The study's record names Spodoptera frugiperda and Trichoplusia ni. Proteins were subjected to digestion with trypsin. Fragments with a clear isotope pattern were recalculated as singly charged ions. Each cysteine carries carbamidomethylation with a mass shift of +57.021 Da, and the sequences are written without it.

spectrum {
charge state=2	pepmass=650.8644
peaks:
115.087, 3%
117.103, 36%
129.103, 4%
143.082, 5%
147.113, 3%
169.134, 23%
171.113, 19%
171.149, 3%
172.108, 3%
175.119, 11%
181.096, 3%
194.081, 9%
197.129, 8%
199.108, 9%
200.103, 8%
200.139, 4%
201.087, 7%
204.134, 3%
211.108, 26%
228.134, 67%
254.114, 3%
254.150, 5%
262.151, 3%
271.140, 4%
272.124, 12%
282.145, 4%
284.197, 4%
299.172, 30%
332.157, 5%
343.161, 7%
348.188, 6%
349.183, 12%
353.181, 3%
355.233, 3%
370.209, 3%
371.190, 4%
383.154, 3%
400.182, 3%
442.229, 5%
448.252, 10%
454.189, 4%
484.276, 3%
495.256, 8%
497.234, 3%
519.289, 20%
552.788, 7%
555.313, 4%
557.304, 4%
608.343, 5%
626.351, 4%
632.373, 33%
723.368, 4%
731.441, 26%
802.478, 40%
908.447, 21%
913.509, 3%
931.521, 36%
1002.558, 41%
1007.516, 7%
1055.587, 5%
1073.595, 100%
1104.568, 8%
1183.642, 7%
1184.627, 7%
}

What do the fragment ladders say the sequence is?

Given a precursor m/z of 650.8644 and a charge of 2+, the neutral mass equals 1299.714 Da.

From a start of water plus a proton (19.018), the y ions read from the C-terminal end:
y1 175.119: +156.101 = R
y2 262.151: +87.032 = S
y3 349.183: +87.032 = S
y4 448.252: +99.069 = V
y5 519.289: +71.037 = A
y6 632.373: +113.084 = L/I
y7 731.441: +99.068 = V
y8 802.478: +71.037 = A
y9 931.521: +129.043 = E
y10 1002.558: +71.037 = A
y11 1073.595: +71.037 = A
Interval from the last y ion to the full peptide (MH+): 227.13 = perhaps A + R, or L/I + N, or Q + V (order unknown)

b series from the N-terminal end, starting value H+ (1.007):
b2 228.134: +227.127 = perhaps A + R, or L/I + N, or Q + V (order unknown)
b3 299.172: +71.038 = A
b4 370.209: +71.037 = A

Putting the steps together: [227.127]AAEAVLAVSSR. This is not a full sequence. I and L are not distinguished.

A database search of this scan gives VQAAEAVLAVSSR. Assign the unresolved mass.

The gap of 227.127 is VQ, calculated 227.127.
Calculated mass 1299.715 Da; observed 1299.714 Da.

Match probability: 99%
Peak identities:
mz,ion
115.087,AA-CO internal
143.082,AA internal
171.113,AV internal
172.108,QA-CO internal
175.119,y1
200.103,QA internal
200.139,a2
201.087,AE internal
211.108,b2-NH3
228.134,b2
254.114,AAE-H2O internal
262.151,y2
271.140,QAA internal
272.124,AAE internal
282.145,b3-NH3
284.197,AVL internal
299.172,b3
332.157,y3-NH3
343.161,AAEA internal
349.183,y3
353.181,b4-NH3
355.233,AVLA internal
370.209,b4
371.190,AEAV internal
400.182,QAAE internal
448.252,y4
519.289,y5
632.373,y6
731.441,y7
802.478,y8
913.509,y9-H2O
931.521,y9
1002.558,y10
1055.587,y11-H2O
1073.595,y11
1183.642,y12-H2O
1184.627,y12-NH3